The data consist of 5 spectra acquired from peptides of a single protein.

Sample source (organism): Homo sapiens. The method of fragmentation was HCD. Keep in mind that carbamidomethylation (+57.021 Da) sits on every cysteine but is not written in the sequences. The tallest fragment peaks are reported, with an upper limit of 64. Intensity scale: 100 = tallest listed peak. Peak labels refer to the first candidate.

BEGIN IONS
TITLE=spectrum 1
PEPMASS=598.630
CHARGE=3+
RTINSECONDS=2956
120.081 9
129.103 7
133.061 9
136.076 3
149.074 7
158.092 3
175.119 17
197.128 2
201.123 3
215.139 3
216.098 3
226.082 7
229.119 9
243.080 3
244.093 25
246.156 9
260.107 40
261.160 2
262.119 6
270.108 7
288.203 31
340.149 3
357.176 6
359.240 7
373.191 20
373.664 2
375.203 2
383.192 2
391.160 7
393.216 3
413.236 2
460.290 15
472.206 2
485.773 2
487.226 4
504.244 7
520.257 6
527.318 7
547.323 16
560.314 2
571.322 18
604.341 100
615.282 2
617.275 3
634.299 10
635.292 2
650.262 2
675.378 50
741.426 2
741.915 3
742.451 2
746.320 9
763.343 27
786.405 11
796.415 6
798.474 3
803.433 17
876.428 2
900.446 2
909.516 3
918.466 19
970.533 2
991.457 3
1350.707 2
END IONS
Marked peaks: y1 (175.119), y2 (246.156), y3 (359.240), y4 (460.290), y5 (547.323), y6 (604.341), y7 (675.378), y8 (803.433), y9 (918.466), b2 (260.107), b3 (373.191), b4 (520.257), b5 (634.299), b6 (763.343), b7 (876.428), b8 (991.457), y1-17 (158.092), y8-17 (786.405), y8-18^2 (393.216), y9-18 (900.446), b2-17 (243.080), b5-17 (617.275), b6-17 (746.320), TL-18 internal (197.128), LD-28 internal (201.123), TL internal (215.139), AGS internal (216.098), NE-18 internal (226.082), LD internal (229.119), NE internal (244.093), IF internal (261.160), FN internal (262.119), NEL internal (357.176), IFN internal (375.203), FNE internal (391.160), NELD internal (472.206), IFNE internal (504.244), imm(F) (120.081)
Likeliest peptide: MQIFNELDQAGSTLAR (very high)

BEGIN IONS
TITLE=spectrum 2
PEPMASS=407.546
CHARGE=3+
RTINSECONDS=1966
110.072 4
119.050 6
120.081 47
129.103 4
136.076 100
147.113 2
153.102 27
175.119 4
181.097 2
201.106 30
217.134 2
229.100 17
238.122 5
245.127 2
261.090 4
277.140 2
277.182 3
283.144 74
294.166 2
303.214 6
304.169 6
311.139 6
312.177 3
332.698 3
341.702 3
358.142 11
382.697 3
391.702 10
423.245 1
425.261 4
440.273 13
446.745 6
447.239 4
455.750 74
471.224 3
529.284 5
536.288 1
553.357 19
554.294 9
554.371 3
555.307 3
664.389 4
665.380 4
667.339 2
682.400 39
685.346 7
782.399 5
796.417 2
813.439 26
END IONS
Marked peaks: y1 (147.113), y2 (303.214), y3 (440.273), y4 (553.357), y4^2 (277.182), y5 (682.400), y5^2 (341.702), y6 (813.439), y7^2 (455.750), y7^3 (304.169), y8^2 (529.284), b2 (311.139), y1-18 (129.103), y3-17 (423.245), y5-18 (664.389), y5-18^2 (332.698), y6-17 (796.417), y7-18^2 (446.745), y7-17^2 (447.239), a2 (283.144), PM-28 internal (201.106), FP-28 internal (217.134), PM internal (229.100), FP internal (245.127), ME internal (261.090), HR internal (294.166), PME internal (358.142), PMEL internal (471.224), imm(H) (110.072), imm(F) (120.081), imm(Y) (136.076)
Likeliest peptide: YFPMELHRK (very high)

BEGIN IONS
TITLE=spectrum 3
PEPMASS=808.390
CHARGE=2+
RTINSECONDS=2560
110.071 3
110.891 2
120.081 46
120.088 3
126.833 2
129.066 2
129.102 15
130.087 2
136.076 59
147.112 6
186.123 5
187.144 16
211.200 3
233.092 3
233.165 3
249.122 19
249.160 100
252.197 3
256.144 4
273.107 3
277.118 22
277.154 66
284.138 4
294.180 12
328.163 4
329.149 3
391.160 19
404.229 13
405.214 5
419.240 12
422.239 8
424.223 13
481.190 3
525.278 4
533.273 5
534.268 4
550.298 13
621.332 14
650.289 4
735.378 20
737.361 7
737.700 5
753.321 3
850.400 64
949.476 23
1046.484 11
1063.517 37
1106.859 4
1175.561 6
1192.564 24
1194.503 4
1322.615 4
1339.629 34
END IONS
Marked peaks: y1 (147.112), y2 (294.180), y3 (422.239), y4 (550.298), y5 (621.332), y6 (735.378), y7 (850.400), y8 (949.476), y9 (1063.517), y10 (1192.564), y11 (1339.629), b2 (277.154), b3 (424.223), b11 (1322.615), y1-18 (129.102), y1-17 (130.087), y3-18 (404.229), y3-17 (405.214), y4-17 (533.273), y9-17 (1046.484), b5-17 (650.289), a2 (249.160), FE-28 internal (249.122), FE internal (277.118), AQQ internal (328.163), FEN internal (391.160), imm(F) (120.081), imm(Y) (136.076)
Likeliest peptide: YLFENVDNAQQFK (very high)

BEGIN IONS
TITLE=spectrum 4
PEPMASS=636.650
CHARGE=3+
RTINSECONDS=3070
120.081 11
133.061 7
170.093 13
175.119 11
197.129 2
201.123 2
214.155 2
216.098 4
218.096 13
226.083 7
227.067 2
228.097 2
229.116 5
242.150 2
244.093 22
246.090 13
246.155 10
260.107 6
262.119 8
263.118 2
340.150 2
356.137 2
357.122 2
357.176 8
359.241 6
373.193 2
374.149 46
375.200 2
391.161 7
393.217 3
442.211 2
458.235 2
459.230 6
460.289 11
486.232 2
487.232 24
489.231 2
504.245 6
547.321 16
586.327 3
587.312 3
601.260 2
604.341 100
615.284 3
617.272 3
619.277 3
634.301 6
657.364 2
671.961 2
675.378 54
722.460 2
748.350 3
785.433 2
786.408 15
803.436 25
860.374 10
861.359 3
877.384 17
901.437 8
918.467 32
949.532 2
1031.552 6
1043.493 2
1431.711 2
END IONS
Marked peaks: y1 (175.119), y2 (246.155), y3 (359.241), y4 (460.289), y5 (547.321), y6 (604.341), y7 (675.378), y8 (803.436), y9 (918.467), y10 (1031.552), b2 (246.090), b3 (374.149), b4 (487.232), b5 (634.301), b6 (748.350), b7 (877.384), y6-18 (586.327), y6-17 (587.312), y7-18 (657.364), y8-18 (785.433), y8-17 (786.408), y8-18^2 (393.217), y9-17 (901.437), b3-18 (356.137), b3-17 (357.122), b5-17 (617.272), b7-17 (860.374), a2 (218.096), QI-28 internal (214.155), AGS internal (216.098), NE-18 internal (226.083), QI internal (242.150), NE internal (244.093), MQ internal (260.107), FN internal (262.119), NEL internal (357.176), MQI internal (373.193), IFN internal (375.200), FNE internal (391.161), IFNE internal (504.245), imm(F) (120.081)
Likeliest peptide: NMQIFNELDQAGSTLAR (very high)

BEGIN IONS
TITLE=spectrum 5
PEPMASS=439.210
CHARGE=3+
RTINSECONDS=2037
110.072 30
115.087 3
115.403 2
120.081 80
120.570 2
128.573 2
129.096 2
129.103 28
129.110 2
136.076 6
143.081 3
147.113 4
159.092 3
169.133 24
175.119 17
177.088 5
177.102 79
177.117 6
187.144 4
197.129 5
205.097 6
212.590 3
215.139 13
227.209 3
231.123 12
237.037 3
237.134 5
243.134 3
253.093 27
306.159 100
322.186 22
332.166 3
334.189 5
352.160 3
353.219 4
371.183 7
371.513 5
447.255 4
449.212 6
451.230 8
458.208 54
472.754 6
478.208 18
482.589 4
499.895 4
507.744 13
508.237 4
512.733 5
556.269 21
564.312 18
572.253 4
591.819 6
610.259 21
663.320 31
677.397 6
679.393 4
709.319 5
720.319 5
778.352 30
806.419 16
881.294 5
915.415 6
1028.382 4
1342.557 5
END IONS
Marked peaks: y1 (175.119), y2 (306.159), y4 (478.208), y6 (663.320), y6^2 (332.166), y7 (778.352), y8 (915.415), y8^2 (458.208), y9^2 (507.744), y10^2 (556.269), y10^3 (371.183), b2 (205.097), a2 (177.102), PV-28 internal (169.133), PV internal (197.129), VH internal (237.134), HD internal (253.093), PVH internal (334.189), VHD internal (352.160), PVHD internal (449.212), imm(H) (110.072), imm(F) (120.081)
Likeliest peptide: GFPVHDGKGDMR (very high)

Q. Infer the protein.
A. Heme oxygenase 2 (HMOX2, P30519).

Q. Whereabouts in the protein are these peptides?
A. YFPMELHRK (98-106), YLFENVDNAQQFK (187-199), NMQIFNELDQAGSTLAR (230-246), MQIFNELDQAGSTLAR (231-246), GFPVHDGKGDMR (252-263).

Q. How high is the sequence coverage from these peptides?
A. 16% of the protein: 51 of 316 residues.